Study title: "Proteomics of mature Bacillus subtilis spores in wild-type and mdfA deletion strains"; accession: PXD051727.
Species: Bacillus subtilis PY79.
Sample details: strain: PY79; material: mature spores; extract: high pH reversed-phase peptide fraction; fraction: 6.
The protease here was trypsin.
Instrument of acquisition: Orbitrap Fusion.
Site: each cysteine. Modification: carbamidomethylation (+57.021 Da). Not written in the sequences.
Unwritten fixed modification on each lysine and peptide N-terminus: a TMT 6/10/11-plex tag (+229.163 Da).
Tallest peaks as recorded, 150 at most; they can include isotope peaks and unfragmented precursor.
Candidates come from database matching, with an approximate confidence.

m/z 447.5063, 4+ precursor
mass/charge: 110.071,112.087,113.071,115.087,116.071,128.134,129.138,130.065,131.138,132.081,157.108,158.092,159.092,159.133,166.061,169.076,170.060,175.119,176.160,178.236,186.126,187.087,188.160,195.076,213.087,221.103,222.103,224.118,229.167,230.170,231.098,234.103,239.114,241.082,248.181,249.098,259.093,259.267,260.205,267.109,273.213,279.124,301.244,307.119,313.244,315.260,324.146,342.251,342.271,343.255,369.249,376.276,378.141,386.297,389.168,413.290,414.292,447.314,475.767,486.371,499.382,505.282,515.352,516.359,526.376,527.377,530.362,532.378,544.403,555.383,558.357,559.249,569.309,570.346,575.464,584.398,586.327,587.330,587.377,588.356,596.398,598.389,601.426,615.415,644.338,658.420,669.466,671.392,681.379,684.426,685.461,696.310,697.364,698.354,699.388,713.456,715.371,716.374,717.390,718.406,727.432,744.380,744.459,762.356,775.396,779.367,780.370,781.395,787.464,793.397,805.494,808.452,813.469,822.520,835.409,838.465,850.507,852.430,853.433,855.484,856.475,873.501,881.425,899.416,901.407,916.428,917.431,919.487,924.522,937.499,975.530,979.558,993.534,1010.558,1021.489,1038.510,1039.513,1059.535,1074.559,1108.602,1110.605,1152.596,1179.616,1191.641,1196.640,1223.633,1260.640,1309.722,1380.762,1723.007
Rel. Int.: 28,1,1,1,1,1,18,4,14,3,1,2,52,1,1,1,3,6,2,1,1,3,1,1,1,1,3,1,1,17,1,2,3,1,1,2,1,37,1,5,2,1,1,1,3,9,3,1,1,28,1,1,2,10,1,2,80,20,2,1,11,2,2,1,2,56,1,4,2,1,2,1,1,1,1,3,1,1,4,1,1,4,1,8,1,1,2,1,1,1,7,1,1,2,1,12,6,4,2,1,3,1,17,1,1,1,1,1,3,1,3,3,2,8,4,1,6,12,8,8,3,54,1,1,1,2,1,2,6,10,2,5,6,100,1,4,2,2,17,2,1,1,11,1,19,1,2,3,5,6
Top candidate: LALWHEEM[Oxidation]KR
Probability: 0.99
PTMs: oxidation on M8
Formula: C75[13C]8H133N19[15N]2O20S
Precursor mass error: -0.3 ppm
Intensity explained: 72%
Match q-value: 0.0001
From protein: Adenylosuccinate lyase (purB, P12047)
Protein positions: 154-163
Measured neutral mass: 1785.996 Da
Marked peaks:
mz,ion
110.071,imm(H)
112.087,imm(R-NH3)
128.134,reporter
129.138,reporter
131.138,reporter
157.108,y1-H2O+
158.092,y1-NH3+
159.092,imm(W)
175.119,y1+
230.170,cleaved tag
231.098,int(EE-CO)
239.114,int(HE-CO)
241.082,int(EE-H2O)
249.098,int(HE-H2O)
259.093,int(EE)
267.109,int(HE)
315.260,a1+
324.146,int(WH)
343.255,b1+
386.297,a2+
414.292,b2+
499.382,a3+
515.352,y2-NH3+
516.359,y2-NH3+ 13C
527.377,b3+
532.378,y2+
615.415,y3-CH4SO+
685.461,a4+
713.456,b4+
744.459,y4-CH4SO+
808.452,y4+
822.520,a5+
850.507,b5+
873.501,y5-CH4SO+
919.487,y5-H2O+
937.499,y5+
979.558,b6+
1010.558,y6-CH4SO+
1074.559,y6+
1108.602,b7+
1191.641,b8-CH4SO+
1196.640,y7-CH4SO+
1260.640,y7+
1309.722,y8-CH4SO+
1380.762,y9-CH4SO+